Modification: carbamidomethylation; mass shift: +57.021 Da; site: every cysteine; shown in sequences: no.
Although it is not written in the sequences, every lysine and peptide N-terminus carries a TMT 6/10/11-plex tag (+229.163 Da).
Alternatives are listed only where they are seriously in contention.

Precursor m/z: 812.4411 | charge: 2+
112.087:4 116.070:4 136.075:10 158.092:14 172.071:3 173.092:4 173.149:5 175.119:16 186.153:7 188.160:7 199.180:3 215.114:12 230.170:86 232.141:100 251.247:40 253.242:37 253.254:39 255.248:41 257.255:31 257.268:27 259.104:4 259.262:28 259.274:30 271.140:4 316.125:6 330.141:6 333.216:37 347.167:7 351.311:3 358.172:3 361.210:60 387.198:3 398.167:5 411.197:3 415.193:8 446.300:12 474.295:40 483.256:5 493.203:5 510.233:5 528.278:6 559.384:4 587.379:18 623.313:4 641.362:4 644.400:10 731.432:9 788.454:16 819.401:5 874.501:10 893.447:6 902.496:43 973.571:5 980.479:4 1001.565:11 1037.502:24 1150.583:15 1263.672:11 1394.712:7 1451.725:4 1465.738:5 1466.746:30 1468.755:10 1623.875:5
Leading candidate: MLIGSGNVIYDGR
Reliability: 0.99
Neutral mass: 1622.868 Da
Fragment assignments: 112.087 is R-17 immonium, 136.075 is Y immonium, 158.092 is y1-17, 172.071 is int. GN, 175.119 is y1, 215.114 is y2-17, 230.170 is tag ion, 232.141 is y2, 259.104 is int. SGN, 271.140 is int. GNV, 316.125 is int. GSGN, 330.141 is y3-17, 333.216 is a1, 347.167 is y3, 358.172 is int. SGNV, 361.210 is b1, 446.300 is a2, 474.295 is b2, 493.203 is y4-17, 510.233 is y4, 559.384 is a3, 587.379 is b3, 623.313 is y5, 644.400 is b4, 731.432 is b5, 788.454 is b6, 819.401 is y7-17, 874.501 is a7, 893.447 is y8, 902.496 is b7, 973.571 is a8, 980.479 is y9, 1001.565 is b8, 1037.502 is y10, 1150.583 is y11, 1263.672 is y12, 1623.875 is prec

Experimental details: The sample comes from Mytilus galloprovincialis. The sample: material: oocytes; multiplexed conditions: seawater control, DMSO 1.5 M, ethylene glycol 1.5 M, each cryoprotectant with flash freezing or monitored slow freezing; fraction: 6. Digest: trypsin. The experiment used LTQ Orbitrap Elite as its mass spectrometer.